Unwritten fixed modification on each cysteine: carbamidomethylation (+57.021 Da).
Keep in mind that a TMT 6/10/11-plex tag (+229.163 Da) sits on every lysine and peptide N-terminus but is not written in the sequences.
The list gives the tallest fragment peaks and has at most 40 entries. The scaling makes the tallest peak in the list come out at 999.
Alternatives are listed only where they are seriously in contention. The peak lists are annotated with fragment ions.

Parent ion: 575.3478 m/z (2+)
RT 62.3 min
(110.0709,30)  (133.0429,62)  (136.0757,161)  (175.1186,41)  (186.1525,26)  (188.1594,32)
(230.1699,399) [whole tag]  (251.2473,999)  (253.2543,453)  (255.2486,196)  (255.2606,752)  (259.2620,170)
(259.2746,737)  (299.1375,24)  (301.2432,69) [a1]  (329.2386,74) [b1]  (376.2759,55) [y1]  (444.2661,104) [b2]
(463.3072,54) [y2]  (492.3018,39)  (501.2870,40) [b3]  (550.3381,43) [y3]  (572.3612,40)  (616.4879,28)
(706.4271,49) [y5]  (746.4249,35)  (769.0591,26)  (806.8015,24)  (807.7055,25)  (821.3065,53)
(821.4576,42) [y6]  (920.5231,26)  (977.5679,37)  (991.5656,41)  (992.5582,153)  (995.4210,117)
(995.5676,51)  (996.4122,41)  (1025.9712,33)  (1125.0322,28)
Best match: VDGVSSK
Certainty: good
Chemical formula: C44[13C]8H90N10[15N]2O16
Matched intensity: 17%
Backbone bonds with an ion: 6 of 6
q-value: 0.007
Protein match: Charged multivesicular body protein 1 (MGAL_10B039474, A0A8B6G3E3)
Precursor neutral mass: 1148.681 Da
Order not fixed by the main ion series: none

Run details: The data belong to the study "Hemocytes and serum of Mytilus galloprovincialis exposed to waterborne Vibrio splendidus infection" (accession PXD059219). The sample was sourced from Mytilus galloprovincialis. Sample details: run type: fraction series; material: hemocytes; tmt mix: 5 control and 5 Vibrio splendidus infected pools; fraction: high pH fraction 4. For digestion, trypsin was used. MS/MS acquired on LTQ Orbitrap Elite.